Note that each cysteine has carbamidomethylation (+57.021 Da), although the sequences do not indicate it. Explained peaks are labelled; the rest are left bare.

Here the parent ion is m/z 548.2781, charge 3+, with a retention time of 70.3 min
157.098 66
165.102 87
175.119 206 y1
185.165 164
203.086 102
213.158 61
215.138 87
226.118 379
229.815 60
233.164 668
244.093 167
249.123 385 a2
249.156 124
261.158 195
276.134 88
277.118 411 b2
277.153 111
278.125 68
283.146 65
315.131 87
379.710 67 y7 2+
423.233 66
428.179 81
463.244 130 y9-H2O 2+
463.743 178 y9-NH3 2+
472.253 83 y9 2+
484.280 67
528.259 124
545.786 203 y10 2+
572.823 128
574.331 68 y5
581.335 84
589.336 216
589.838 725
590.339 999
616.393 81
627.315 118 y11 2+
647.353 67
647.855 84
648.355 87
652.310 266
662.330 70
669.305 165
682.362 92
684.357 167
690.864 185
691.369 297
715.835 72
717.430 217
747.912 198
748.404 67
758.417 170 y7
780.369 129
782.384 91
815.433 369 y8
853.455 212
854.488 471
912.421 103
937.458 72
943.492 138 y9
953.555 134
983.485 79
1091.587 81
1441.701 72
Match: FELYFQGPSSSKPR, probability 99%
Formula: C76H111N19O22
Monoisotopic mass: 1641.8151 Da
Explained intensity: 23%
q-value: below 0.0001
Protein's organism: Cricetulus griseus
Precursor neutral mass: 1641.812 Da

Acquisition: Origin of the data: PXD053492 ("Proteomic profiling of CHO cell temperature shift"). The sample comes from Cricetulus griseus. Sample details: strain: CHO-K1 (monoclonal antibody producing); material: cells; medium: SFM-II; treatment: 37 °C (no shift). Digestion was done with trypsin. For these measurements the instrument was Orbitrap Eclipse and fragmentation was done by HCD.